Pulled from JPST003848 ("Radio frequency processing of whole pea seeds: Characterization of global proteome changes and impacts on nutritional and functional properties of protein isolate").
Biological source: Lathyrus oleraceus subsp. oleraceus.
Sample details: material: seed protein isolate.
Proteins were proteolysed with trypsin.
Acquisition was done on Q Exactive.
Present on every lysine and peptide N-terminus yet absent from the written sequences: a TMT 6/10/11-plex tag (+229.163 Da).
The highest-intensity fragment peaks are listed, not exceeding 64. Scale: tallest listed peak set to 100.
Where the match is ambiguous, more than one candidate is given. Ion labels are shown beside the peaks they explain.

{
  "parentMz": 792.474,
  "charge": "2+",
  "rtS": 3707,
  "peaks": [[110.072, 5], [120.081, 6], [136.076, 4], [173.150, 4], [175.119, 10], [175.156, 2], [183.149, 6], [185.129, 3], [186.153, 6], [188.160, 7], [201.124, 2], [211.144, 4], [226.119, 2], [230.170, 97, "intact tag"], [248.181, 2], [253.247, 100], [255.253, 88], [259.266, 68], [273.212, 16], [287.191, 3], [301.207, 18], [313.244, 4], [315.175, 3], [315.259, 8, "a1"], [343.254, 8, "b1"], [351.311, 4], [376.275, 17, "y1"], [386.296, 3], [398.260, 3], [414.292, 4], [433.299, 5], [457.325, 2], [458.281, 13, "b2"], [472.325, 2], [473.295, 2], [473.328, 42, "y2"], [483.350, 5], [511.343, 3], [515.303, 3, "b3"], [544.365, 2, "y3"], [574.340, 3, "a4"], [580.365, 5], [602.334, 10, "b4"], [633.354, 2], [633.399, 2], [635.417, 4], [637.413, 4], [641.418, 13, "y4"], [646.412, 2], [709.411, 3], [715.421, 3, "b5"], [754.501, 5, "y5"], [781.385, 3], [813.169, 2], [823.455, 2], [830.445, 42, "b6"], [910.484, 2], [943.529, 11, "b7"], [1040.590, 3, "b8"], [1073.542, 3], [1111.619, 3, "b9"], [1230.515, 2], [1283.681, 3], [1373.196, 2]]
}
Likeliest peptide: LDGSIDLPAPK 99%
Formula: C66[13C]8H124N14[15N]2O21
Backbone bonds with an ion: 10 of 10
Order taken from the database: none